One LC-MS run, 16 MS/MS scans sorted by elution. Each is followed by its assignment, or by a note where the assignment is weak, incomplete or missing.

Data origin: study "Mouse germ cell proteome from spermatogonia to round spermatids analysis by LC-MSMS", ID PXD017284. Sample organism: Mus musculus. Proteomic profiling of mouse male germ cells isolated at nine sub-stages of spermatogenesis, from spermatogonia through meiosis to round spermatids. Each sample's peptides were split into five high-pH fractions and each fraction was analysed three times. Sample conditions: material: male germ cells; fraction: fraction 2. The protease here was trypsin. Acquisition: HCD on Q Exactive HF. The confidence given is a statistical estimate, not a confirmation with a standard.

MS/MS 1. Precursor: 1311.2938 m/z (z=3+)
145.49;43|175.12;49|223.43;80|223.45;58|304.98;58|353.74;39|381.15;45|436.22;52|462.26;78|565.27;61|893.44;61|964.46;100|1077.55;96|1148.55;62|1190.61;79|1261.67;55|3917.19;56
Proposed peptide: LQGHEGPVC[Carbamidomethyl]AVHAIYQSGPSEGEQHALIASAASDSTVR as its M+2 isotope (60%)
Labelled peaks:
- 175.12: y1
- 381.15: internal GHEG
- 436.22: b4
- 462.26: y4
- 565.27: b5
- 893.44: y9
- 964.46: y10
- 1077.55: y11
- 1148.55: b11
- 1261.67: y13

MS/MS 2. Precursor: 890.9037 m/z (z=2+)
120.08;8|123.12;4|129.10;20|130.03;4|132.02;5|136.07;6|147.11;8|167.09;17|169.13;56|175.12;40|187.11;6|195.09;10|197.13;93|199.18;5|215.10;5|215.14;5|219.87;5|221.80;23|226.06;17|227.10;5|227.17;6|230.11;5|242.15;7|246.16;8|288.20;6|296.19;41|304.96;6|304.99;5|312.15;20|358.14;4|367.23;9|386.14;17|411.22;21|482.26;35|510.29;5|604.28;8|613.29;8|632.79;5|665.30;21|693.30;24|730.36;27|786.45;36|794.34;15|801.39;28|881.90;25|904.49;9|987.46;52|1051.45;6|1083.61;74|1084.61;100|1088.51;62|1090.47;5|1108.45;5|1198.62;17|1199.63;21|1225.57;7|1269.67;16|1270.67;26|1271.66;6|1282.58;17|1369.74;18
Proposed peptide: C[Pyro-carbamidomethyl]LELGHTGEAGPQAMAR (70%)
Labelled peaks:
- 175.12: y1
- 246.16: y2
- 358.14: a3
- 386.14: b3
- 604.28: y12-18^2
- 613.29: y12^2
- 632.79: y13-18^2
- 665.30: a6
- 693.30: b6
- 730.36: y7
- 794.34: b7
- 801.39: y8
- 881.90: parent-18^2
- 987.46: y10
- 1051.45: b10
- 1088.51: y11
- 1090.47: b11-18
- 1225.57: y12
- 1282.58: y13

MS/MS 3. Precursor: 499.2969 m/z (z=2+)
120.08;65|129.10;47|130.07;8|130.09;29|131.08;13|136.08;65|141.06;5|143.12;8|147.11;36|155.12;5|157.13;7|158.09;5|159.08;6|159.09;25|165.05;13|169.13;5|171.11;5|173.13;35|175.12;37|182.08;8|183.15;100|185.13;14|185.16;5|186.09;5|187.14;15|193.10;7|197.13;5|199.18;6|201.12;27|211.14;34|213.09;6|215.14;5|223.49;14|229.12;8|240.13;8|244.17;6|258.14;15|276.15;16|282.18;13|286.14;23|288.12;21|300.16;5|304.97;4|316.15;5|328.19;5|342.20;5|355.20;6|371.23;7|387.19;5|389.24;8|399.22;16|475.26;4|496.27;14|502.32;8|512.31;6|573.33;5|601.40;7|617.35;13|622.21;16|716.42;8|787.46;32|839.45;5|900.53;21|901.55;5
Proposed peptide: PLAVDLLEK (99%)
Labelled peaks:
- 129.10: y1-18
- 130.09: y1-17
- 147.11: y1
- 183.15: a2
- 211.14: b2
- 258.14: y2-18
- 276.15: y2
- 282.18: b3
- 286.14: internal AVD
- 328.19: internal VDL
- 342.20: internal DLL
- 371.23: y3-18
- 389.24: y3
- 399.22: internal LAVD
- 496.27: b5
- 502.32: y4
- 617.35: y5
- 716.42: y6
- 787.46: y7
- 900.53: y8

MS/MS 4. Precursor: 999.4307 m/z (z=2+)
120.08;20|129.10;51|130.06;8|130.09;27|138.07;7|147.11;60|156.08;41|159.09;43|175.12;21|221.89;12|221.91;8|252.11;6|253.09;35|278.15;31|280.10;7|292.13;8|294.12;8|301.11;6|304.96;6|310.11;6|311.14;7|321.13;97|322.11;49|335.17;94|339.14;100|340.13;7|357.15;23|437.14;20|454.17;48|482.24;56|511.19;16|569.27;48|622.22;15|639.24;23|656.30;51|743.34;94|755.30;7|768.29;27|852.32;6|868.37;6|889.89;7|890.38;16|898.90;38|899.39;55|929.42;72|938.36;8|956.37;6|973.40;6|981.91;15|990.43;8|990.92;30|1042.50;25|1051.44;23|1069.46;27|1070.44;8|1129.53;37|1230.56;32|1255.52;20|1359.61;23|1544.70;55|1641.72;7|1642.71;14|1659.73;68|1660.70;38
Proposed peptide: SNHN[Deamidated]GQETSLWSSSFGMK (99%)
Labelled peaks:
- 120.08: imm F
- 129.10: y1-18
- 130.09: y1-17
- 147.11: y1
- 159.09: imm W
- 252.11: internal NH
- 253.09: internal HN[Deamidated]
- 278.15: y2
- 292.13: internal SFG
- 301.11: internal N[Deamidated]GQ
- 310.11: internal HN[Deamidated]G
- 311.14: a3
- 321.13: b3-18
- 322.11: b3-17
- 335.17: y3
- 339.14: b3
- 437.14: b4-17
- 454.17: b4
- 482.24: y4
- 511.19: b5
- 569.27: y5
- 622.22: b6-17
- 639.24: b6
- 656.30: y6
- 743.34: y7
- 768.29: b7
- 889.89: y16-18^2
- 890.38: y16-17^2
- 898.90: y16^2
- 899.39: y16^2 iso1
- 929.42: y8
- 938.36: b9-18
- 956.37: b9
- 990.43: parent-18^2
- 990.92: parent-17^2
- 1042.50: y9
- 1051.44: b10-18
- 1069.46: b10
- 1129.53: y10
- 1230.56: y11
- 1255.52: b11
- 1359.61: y12
- 1544.70: y14
- 1641.72: y15-18
- 1642.71: y15-17
- 1659.73: y15

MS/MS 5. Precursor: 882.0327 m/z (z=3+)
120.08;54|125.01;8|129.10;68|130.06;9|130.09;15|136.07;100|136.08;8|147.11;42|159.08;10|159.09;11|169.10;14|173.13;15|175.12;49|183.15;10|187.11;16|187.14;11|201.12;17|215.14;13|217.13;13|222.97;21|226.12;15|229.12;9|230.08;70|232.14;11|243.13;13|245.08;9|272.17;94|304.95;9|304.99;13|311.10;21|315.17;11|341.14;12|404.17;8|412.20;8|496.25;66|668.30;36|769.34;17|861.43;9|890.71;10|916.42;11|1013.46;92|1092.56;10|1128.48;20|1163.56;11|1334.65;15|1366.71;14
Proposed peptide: YM[Oxidation]PGSAGMDTTMTGVDPFTGN[Deamidated]SAYR (75%); alternatively YMPGSAGMDTTM[Oxidation]TGVDPFTGN[Deamidated]SAYR (5%)
Same sequence; the site is what is uncertain.
Labelled peaks, taking the likeliest candidate:
- 120.08: imm F
- 136.07: imm Y
- 159.08: internal SA
- 175.12: y1
- 311.10: b2
- 496.25: y4
- 668.30: y6
- 769.34: y7
- 916.42: y8
- 1013.46: y9
- 1128.48: y10

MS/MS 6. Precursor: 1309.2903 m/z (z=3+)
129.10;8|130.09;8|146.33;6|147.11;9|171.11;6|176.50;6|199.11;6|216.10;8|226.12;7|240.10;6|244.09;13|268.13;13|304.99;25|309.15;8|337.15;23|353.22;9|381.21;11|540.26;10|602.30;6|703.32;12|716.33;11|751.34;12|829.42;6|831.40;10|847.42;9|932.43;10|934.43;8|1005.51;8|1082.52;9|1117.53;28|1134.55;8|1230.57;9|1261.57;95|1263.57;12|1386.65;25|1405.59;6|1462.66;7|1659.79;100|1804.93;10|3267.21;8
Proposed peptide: EPQPPNALSAEQSTSLADQSTLPTSLPMTTQYTYEK as its M+1 isotope (90%)
Labelled peaks:
- 129.10: y1-18
- 130.09: y1-17
- 147.11: y1
- 199.11: a2
- 216.10: internal QS
- 226.12: internal PQ
- 244.09: internal DQ
- 309.15: internal PPN
- 337.15: b3-18
- 540.26: y4
- 703.32: y5
- 716.33: b7-18
- 829.42: b8-18
- 831.40: y6
- 847.42: b8
- 932.43: y7
- 1005.51: b10
- 1117.53: b11-17
- 1134.55: b11
- 1261.57: y10
- 1659.79: y14

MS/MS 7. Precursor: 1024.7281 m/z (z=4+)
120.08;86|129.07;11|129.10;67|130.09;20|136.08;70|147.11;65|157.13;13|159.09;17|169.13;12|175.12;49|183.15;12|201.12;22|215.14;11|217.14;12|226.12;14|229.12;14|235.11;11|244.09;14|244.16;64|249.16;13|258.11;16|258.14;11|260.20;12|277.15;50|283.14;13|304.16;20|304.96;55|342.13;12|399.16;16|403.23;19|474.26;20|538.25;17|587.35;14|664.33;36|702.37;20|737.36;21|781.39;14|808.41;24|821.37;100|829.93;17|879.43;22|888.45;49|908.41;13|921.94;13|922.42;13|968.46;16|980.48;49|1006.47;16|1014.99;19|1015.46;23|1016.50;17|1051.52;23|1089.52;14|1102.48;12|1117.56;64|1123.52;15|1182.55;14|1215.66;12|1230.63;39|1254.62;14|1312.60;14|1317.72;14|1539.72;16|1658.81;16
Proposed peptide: QHM[Oxidation]APVTSVEWHPQDSGVFAASGADNQITQWDLAVER as its M+2 isotope (85%)
Labelled peaks:
- 120.08: imm F
- 159.09: imm W
- 175.12: y1
- 244.09: internal GAD
- 304.16: y2
- 403.23: y3
- 474.26: y4
- 587.35: y5
- 702.37: y6
- 888.45: y7
- 1016.50: y8
- 1102.48: b20-17^2
- 1117.56: y9
- 1230.63: y10
- 1658.81: y14

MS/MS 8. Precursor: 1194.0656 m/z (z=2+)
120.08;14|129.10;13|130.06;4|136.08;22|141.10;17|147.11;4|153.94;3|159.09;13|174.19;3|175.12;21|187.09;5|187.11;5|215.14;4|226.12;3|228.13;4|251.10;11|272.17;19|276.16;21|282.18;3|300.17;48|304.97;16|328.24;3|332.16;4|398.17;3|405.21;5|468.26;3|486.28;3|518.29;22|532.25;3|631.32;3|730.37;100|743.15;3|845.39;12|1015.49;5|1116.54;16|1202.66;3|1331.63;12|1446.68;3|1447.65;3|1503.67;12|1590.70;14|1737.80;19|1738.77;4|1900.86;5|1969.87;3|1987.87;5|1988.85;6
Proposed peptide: LWVSYFSGDSQTGLDPDLETR as its M+1 isotope (90%)
Labelled peaks:
- 120.08: imm F
- 136.08: imm Y
- 159.09: imm W
- 175.12: y1
- 187.11: internal VS
- 251.10: internal SY
- 272.17: a2
- 276.16: y2
- 300.17: b2
- 398.17: internal SYF
- 405.21: y3
- 468.26: b4-18
- 486.28: b4
- 518.29: y4
- 631.32: b5-18
- 730.37: y6
- 845.39: y7
- 1015.49: y9
- 1116.54: y10
- 1331.63: y12
- 1446.68: y13
- 1503.67: y14
- 1590.70: y15
- 1737.80: y16
- 1900.86: y17
- 1969.87: y18-18
- 1987.87: y18

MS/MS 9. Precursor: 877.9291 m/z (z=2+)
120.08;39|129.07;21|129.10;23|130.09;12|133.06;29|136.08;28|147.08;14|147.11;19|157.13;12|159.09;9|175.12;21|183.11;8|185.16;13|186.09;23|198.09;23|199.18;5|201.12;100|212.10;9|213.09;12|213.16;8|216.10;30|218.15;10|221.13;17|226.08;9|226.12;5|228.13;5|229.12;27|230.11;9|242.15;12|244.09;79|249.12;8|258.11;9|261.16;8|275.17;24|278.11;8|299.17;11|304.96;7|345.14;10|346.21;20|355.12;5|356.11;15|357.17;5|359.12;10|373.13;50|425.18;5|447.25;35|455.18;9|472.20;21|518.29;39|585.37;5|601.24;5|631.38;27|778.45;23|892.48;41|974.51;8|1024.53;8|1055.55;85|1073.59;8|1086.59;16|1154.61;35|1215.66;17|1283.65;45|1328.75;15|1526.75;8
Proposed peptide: DIN[Deamidated]QEVYNFLATAGAK (95%)
Labelled peaks:
- 120.08: imm F
- 129.07: internal AG
- 129.10: y1-18
- 130.09: y1-17
- 136.08: imm Y
- 147.11: y1
- 201.12: a2
- 212.10: internal TAG-18
- 216.10: internal N[Deamidated]Q-28
- 218.15: y2
- 229.12: b2
- 230.11: internal TAG
- 244.09: internal N[Deamidated]Q
- 258.11: internal QE
- 261.16: internal FL
- 275.17: y3
- 278.11: internal YN
- 346.21: y4
- 355.12: internal N[Deamidated]QE-18
- 357.17: internal IN[Deamidated]Q
- 373.13: internal N[Deamidated]QE
- 425.18: internal YNF
- 447.25: y5
- 455.18: b4-17
- 472.20: b4
- 518.29: y6
- 601.24: b5
- 631.38: y7
- 778.45: y8
- 892.48: y9
- 1055.55: y10
- 1154.61: y11
- 1283.65: y12
- 1526.75: y14

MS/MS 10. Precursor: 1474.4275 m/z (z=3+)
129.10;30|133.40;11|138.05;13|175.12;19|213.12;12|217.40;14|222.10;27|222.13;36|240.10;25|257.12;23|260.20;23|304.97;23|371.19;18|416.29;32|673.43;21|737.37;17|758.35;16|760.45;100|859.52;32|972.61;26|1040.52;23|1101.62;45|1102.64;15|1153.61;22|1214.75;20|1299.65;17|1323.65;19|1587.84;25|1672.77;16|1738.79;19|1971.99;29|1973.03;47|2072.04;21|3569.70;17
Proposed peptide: ELQLANSHFIEEQQAQQQLIVEQQDEQLELVSGSIGVLK as its M+2 isotope (60%); alternatively ELQLANSHFIEEQQAQQQLIVEQQDEQ[Deamidated]LELVSGSIGVLK as its M+1 isotope (15%); alternatively ELQLANSHFIEEQQAQQQLIVEQKDEQLELVSGSIGVLK as its M+2 isotope (10%)
Labelled peaks, taking the likeliest candidate:
- 129.10: y1-18
- 257.12: internal QQ
- 260.20: y2
- 371.19: b3
- 416.29: y4
- 673.43: y7
- 760.45: y8
- 859.52: y9
- 972.61: y10
- 1040.52: b9
- 1153.61: b10
- 1214.75: y12
- 1971.99: y18
- 2072.04: b37-17^2

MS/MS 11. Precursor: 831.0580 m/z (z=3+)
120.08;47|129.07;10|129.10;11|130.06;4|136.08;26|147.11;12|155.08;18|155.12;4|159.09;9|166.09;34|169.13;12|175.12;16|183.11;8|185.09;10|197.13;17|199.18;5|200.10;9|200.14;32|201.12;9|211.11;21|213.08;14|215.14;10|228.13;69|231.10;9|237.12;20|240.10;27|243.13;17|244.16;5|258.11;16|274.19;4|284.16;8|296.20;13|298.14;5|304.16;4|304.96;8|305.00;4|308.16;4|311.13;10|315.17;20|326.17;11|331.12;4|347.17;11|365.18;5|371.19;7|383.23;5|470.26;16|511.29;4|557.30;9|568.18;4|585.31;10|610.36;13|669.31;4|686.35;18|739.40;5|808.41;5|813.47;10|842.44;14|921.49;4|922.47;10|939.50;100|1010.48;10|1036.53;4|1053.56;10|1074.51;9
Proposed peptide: ETIEDVEEMLNNLPGVTSVHSR and a sodium ion in place of a proton (+21.982 Da), position not fixed by the fragments (40%)
Labelled peaks:
- 175.12: y1
- 213.08: b2-18
- 231.10: b2
- 326.17: b3-18
- 470.26: y9^2
- 585.31: y5
- 669.31: b6-18
- 686.35: y6
- 842.44: y8
- 921.49: y9-18
- 922.47: y9-17
- 939.50: y9
- 1074.51: y19^2

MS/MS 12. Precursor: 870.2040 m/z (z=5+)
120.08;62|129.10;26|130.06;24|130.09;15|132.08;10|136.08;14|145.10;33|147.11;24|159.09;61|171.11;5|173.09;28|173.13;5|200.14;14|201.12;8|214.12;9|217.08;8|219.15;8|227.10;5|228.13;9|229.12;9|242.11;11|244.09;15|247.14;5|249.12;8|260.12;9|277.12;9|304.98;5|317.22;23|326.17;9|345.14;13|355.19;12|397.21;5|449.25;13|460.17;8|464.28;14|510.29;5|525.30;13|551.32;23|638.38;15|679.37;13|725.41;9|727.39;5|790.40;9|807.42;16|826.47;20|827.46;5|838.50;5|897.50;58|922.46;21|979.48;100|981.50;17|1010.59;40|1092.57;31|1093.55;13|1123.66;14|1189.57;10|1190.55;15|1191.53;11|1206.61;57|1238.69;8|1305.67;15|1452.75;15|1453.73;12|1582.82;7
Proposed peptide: TASIKPEVALLDTQDMENMSDDDGWEFVNLGDQQSFGIK as its M+3 isotope (95%)
Labelled peaks:
- 120.08: imm F
- 129.10: y1-18
- 130.09: y1-17
- 145.10: a2
- 147.11: y1
- 159.09: imm W
- 171.11: internal VA
- 173.09: b2
- 173.13: internal SI-28
- 200.14: internal NL-28
- 201.12: internal SI
- 214.12: internal VN
- 217.08: internal DT
- 219.15: internal FV-28
- 227.10: internal PE
- 228.13: internal NL
- 229.12: internal EV
- 242.11: b3-18
- 244.09: internal QD
- 247.14: internal FV
- 249.12: internal EF-28
- 260.12: b3
- 277.12: internal EF
- 317.22: y3
- 326.17: internal PEV
- 345.14: internal DTQ
- 355.19: b4-18
- 397.21: internal PEVA
- 449.25: b9^2
- 460.17: internal DTQD
- 464.28: y4
- 510.29: internal PEVAL
- 551.32: y5
- 679.37: y6
- 727.39: b7
- 790.40: y7-17
- 826.47: b8
- 897.50: b9
- 922.46: y8
- 979.48: y9
- 1010.59: b10
- 1092.57: y10
- 1123.66: b11
- 1189.57: y11-17
- 1206.61: y11
- 1238.69: b12
- 1305.67: y12
- 1452.75: y13
- 1582.82: b15

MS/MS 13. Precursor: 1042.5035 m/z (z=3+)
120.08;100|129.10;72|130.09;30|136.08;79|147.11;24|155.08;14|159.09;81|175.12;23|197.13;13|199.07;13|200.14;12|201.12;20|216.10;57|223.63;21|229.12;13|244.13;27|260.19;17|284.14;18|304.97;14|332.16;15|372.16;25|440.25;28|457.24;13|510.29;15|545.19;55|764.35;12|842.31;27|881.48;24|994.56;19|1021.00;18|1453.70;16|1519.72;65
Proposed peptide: KDPVPWWIAEDDFEDDGLLGTNVSYLK as its M+3 isotope (90%)
Labelled peaks:
- 120.08: imm F
- 129.10: y1-18
- 130.09: y1-17
- 136.08: imm Y
- 147.11: y1
- 159.09: imm W
- 197.13: internal PV
- 216.10: internal TN
- 244.13: b2
- 260.19: y2
- 284.14: internal PW
- 440.25: b4
- 510.29: y4
- 881.48: y8
- 994.56: y9

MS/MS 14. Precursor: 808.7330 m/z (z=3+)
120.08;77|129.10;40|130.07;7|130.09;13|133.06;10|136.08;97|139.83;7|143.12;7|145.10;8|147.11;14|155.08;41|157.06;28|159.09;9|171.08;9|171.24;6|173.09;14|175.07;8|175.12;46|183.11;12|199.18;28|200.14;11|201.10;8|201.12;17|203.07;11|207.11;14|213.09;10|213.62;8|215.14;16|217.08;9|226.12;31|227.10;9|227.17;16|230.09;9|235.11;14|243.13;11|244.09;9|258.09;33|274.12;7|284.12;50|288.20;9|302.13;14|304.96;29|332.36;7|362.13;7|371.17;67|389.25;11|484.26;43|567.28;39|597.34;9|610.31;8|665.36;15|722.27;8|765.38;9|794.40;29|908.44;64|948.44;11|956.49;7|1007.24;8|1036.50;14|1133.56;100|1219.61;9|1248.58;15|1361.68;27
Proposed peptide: ATEYPC[Carbamidomethyl]LLILDPQNEFETLR as its M+2 isotope (99%)
Labelled peaks:
- 120.08: imm F
- 136.08: imm Y
- 145.10: a2
- 155.08: b2-18
- 173.09: b2
- 175.12: y1
- 199.18: internal LL-28
- 213.09: internal DP
- 215.14: internal TL
- 226.12: internal PQ
- 227.17: internal LL
- 230.09: internal PC[Carbamidomethyl]-28
- 244.09: internal NE
- 258.09: internal PC[Carbamidomethyl]
- 274.12: internal C[Carbamidomethyl]L
- 284.12: b3-18
- 288.20: y2
- 302.13: b3
- 371.17: internal PC[Carbamidomethyl]L
- 389.25: y3
- 484.26: internal PC[Carbamidomethyl]LL
- 567.28: y9^2
- 597.34: internal PC[Carbamidomethyl]LLI
- 665.36: y5
- 722.27: b6
- 794.40: y6
- 908.44: y7
- 948.44: b8
- 1036.50: y8
- 1133.56: y9
- 1248.58: y10
- 1361.68: y11

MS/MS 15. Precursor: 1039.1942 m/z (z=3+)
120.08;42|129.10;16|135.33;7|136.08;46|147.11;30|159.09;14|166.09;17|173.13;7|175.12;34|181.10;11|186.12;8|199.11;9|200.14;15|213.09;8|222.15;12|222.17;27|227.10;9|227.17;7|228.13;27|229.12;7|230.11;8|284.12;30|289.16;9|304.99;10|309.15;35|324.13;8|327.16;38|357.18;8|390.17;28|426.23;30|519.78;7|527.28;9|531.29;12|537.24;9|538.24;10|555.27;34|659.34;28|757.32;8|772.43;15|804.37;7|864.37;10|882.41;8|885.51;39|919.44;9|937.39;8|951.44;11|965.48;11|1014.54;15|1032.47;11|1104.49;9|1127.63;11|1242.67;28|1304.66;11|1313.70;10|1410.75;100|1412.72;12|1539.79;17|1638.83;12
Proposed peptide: VMSEM[Oxidation]LTELVPTQVEPADLELLQELNR as its M+2 isotope (55%); alternatively VM[Oxidation]SEMLTELVPTQVEPADLELLQELNR as its M+2 isotope (40%)
Same sequence; the site is what is uncertain.
Labelled peaks, taking the likeliest candidate:
- 175.12: y1
- 284.12: internal PAD
- 289.16: y2
- 309.15: internal PTQ-18
- 327.16: internal PTQ
- 357.18: internal QVE
- 390.17: internal EM[Oxidation]L
- 426.23: internal VPTQ
- 531.29: y4
- 555.27: internal PTQVE
- 659.34: y5
- 772.43: y6
- 885.51: y7
- 937.39: b8
- 1014.54: y8
- 1032.47: b9-18
- 1127.63: y9
- 1242.67: y10
- 1313.70: y11
- 1410.75: y12
- 1539.79: y13
- 1638.83: y14

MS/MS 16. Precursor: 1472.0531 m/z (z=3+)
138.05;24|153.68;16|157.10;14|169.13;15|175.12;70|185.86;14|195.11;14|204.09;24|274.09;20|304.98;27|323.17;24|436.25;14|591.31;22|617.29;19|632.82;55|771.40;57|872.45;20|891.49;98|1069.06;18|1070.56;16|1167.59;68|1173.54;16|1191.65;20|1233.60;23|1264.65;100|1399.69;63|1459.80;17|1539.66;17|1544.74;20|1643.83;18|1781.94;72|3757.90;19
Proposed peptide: LLPVYEQGSHFQPSTVEMVDGETSPPQLLTEADLIALMEK as its M+1 isotope (60%)
Labelled peaks:
- 323.17: internal PPQ
- 436.25: internal PPQL
- 591.31: y5
- 617.29: internal PVYEQ
- 891.49: y16^2
- 1399.69: b12
- 1459.80: y13
- 1781.94: y16